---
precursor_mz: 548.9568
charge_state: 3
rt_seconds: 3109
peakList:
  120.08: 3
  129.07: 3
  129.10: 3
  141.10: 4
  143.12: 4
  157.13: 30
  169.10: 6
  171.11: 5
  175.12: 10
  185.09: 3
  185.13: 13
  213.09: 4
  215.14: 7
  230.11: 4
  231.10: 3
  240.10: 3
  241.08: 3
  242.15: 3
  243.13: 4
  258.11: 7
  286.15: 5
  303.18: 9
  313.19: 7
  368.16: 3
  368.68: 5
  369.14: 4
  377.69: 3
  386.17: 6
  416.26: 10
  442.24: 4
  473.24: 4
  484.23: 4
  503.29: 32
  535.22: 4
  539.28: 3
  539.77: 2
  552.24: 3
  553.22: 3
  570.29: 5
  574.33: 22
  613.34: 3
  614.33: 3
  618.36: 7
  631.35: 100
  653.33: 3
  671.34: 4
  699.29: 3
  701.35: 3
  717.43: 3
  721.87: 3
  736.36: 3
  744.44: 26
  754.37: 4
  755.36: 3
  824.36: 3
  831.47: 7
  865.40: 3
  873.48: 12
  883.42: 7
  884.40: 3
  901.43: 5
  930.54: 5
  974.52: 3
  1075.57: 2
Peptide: AIQEQTTELGASIQR
How sure: weak, 50%
Alternative assignments: AIQEQTTELGASLQR (weak, 50%)
Mass alone cannot separate the I and L versions.
Measured neutral mass: 1643.849 Da
Labelled peaks (top candidate):
175.12  y(1)
303.18  y(2)
416.26  y(3)
503.29  y(4)
574.33  y(5)
631.35  y(6)
744.44  y(7)
873.48  y(8)
974.52  y(9)
1075.57  y(10)
185.13  b(2)
313.19  b(3)
570.29  b(5)
671.34  b(6)
901.43  b(8)
286.15  y(2)-NH3
613.34  y(6)-H2O
614.33  y(6)-NH3
721.87  y(13)-H2O(2+)
653.33  b(6)-H2O
754.37  b(7)-H2O
755.36  b(7)-NH3
883.42  b(8)-H2O
884.40  b(8)-NH3
157.13  a(2)
129.07  int(GA)
143.12  int(LG-CO)
171.11  int(LG)
213.09  int(TE-H2O)
215.14  int(EL-CO)
230.11  int(QT)
231.10  int(TE)
240.10  int(QE-H2O)
242.15  int(IQ)
243.13  int(EL)
258.11  int(QE)
368.16  int(QEQ-H2O)
386.17  int(QEQ)

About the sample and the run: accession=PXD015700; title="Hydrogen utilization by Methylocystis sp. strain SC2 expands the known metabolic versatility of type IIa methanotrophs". Sample from Methylocystis hydrogenophila. Sample conditions: strain: SC2; material: cells. enzyme=trypsin. Data acquired on Q Exactive.